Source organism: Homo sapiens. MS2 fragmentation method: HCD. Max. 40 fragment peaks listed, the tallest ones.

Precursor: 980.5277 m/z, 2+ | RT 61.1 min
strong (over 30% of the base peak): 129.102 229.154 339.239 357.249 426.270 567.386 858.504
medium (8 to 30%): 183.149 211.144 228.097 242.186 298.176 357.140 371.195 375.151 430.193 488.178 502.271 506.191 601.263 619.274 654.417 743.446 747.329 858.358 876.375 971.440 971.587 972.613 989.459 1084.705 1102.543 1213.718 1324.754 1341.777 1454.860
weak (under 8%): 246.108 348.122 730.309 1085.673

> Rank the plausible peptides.
TGSEMLQELLGFSPLKPL 99%

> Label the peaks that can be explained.
y2 +PL 229.15; y3 +K 357.25; y5 +PL 567.39; y6 +S 654.42; y8 +GF 858.50; y9 +L 971.59; y11 +EL 1213.72; y12 +Q 1341.78; y13 +L 1454.86; b3 +TGS 246.11; b4 +E 375.15; b5 +M 506.19; b6 +L 619.27; b7 +Q 747.33; b8 +E 876.38; b9 +L 989.46; b10 +L 1102.54; y2-18 211.14; y3-18 339.24; y12-17 1324.75; b3-18 228.10; b4-18 357.14; b5-18 488.18; b6-18 601.26; b7-17 730.31; b8-18 858.36; b9-18 971.44; int(LK) 242.19; int(SPL) 298.18; int(SEM) 348.12; int(LQE) 371.20; int(SPLK) 426.27

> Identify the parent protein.
Nucleolar protein 9 (NOP9, Q86U38), residues 105 to 122.